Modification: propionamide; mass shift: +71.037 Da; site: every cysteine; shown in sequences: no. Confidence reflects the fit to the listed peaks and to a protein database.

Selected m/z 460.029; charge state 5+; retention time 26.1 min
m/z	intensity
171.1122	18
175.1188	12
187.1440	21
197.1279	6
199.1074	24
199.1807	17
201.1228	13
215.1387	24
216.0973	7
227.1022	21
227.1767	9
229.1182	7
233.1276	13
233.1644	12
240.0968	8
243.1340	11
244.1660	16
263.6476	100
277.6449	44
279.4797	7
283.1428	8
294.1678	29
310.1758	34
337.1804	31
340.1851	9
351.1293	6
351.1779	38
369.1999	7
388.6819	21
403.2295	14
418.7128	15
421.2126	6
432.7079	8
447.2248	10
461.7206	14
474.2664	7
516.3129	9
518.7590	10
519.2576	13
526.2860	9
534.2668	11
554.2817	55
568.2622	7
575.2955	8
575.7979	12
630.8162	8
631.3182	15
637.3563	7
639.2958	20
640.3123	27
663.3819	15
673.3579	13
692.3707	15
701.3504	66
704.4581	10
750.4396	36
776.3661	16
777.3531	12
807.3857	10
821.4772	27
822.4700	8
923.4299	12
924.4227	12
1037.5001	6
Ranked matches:
1) RHPYFYGPELLFHAEEYK (99%)
Modifications: none | Matched intensity: 39% | Cleavages seen: 11 of 17 | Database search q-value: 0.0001 | Precursor neutral mass: 2295.109 Da
What each peak is: 277.6449 b4++, 294.1678 b2, 310.1758 y2, 340.1851 internal-PEL, 351.1779 b5++, 388.6819 y6++, 421.2126 y3-H2O, 432.7079 b6++, 518.7590 y8++, 519.2576 y8++ iso1, 526.2860 a4, 554.2817 b4, 568.2622 y4, 575.2955 y9++, 630.8162 b10++, 631.3182 y10-NH3++, 639.2958 y5, 673.3579 a5, 701.3504 b5, 776.3661 y6, 923.4299 y7

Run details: Proteins were digested with trypsin. Measured on Orbitrap Exploris 240 (HCD).